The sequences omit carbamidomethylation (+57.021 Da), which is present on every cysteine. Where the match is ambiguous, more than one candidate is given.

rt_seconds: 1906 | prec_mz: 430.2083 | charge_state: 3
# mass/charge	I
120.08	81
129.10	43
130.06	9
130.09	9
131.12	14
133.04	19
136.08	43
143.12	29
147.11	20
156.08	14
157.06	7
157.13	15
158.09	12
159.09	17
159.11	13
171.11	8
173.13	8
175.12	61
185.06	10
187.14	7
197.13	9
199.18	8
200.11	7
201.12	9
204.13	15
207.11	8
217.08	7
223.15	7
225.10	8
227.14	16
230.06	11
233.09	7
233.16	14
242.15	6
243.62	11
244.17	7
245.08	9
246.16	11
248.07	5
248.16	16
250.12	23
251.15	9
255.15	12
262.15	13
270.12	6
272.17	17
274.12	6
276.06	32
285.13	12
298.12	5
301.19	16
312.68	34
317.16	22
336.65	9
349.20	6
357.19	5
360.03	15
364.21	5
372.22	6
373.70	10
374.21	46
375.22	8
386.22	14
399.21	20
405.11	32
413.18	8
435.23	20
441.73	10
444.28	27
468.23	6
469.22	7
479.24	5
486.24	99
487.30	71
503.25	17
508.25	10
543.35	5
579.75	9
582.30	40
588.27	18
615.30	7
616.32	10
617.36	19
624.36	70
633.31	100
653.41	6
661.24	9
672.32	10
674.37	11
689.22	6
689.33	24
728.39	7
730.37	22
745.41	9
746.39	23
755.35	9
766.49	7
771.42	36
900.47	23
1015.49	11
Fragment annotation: 175.12 [y1 +R] | 246.16 [y2 +A] | 374.21 [y3 +Q] | 487.30 [y4 +I] | 624.36 [y5 +H] | 312.68 [y5^2+] | 771.42 [y6 +F] | 386.22 [y6^2+] | 900.47 [y7 +E] | 1015.49 [y8 +D] | 508.25 [y8^2+] | 588.27 [y9^2+ +C] | 274.12 [b2 +IC] | 158.09 [y1-17] | 357.19 [y3-17] | 441.73 [y7-18^2+] | 579.75 [y9-17^2+] | 405.11 [int. CDE] | 120.08 [immonium F] | 133.04 [immonium C(cam)]
Assignment: ICDEFHIQAR - 0.99
Elemental formula: C55H85N17O17S | Mass error: +0.1 ppm | Explained intensity: 33% | Backbone bonds with an ion: 9 of 9 | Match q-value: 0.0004 | Stretches of unproven order: none

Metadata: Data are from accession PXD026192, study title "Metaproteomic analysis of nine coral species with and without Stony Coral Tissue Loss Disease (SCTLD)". Sample details: organism: Dichocoenia stokesii; material: coral nubbin (tissue with skeleton). Digestion enzyme: trypsin. Tandem mass spectra were obtained on Orbitrap Fusion Lumos.